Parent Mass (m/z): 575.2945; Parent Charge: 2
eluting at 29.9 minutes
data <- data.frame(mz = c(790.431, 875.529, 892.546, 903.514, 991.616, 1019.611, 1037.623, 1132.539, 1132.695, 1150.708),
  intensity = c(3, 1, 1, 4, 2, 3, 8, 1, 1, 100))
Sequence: RPDRQTVMF
ID confidence: 0.60
Observed mass: 1148.574 Da
Labelled peaks: no assignments

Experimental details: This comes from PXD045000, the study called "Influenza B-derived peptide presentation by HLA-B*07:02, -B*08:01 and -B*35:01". The sample material stems from Homo sapiens. Experimental condition: strain: C1R.B*07:02; material: B-lymphoblastoid cells; genotype: transfected with HLA-B*07:02; treatment: uninfected; extract: HLA class I peptides immunopurified with W6/32 antibody; fraction: pool 7. The spectra come from peptides that were not subjected to protease digestion. Recorded on Q Exactive.